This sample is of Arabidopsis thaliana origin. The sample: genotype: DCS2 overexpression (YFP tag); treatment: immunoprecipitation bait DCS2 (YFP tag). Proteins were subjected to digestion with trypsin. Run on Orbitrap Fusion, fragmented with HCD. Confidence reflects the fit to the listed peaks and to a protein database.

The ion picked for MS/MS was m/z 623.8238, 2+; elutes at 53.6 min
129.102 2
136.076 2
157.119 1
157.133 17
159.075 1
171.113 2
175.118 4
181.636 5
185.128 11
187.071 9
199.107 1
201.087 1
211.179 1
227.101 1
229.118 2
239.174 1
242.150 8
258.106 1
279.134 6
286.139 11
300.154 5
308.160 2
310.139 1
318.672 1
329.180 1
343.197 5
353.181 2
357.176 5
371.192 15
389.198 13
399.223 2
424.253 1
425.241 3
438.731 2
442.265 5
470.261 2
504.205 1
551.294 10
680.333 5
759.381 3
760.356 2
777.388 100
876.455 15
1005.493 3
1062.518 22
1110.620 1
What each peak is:
- 175.118: y1 +R
- 551.294: y5
- 680.333: y6 +E
- 777.388: y7 +P
- 389.198: y7(2+)
- 876.455: y8 +V
- 438.731: y8(2+)
- 1005.493: y9 +E
- 1062.518: y10 +G
- 185.128: b2 +AL
- 242.150: b3 +G
- 371.192: b4 +E
- 470.261: b5 +V
- 759.381: y7-H2O
- 760.356: y7-NH3
- 353.181: b4-H2O
- 157.133: a2
- 343.197: a4
- 442.265: a5
- 159.075: int. GE-CO
- 171.113: int. LG
- 187.071: int. GE
- 199.107: int. PE-CO
- 227.101: int. PE
- 229.118: int. EV
- 286.139: int. GEV
- 300.154: int. LGE
- 399.223: int. LGEV
- 504.205: int. PEGGY
- 136.076: immonium Y
Match: ALGEVPEGGYVR
Estimated confidence: very strong
Next best: -
PTMs: none
Error: -1.8 ppm
Share of listed intensity explained: 89%
Backbone bonds with an ion: 7 of 11
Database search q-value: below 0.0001
Observed mass: 1245.633 Da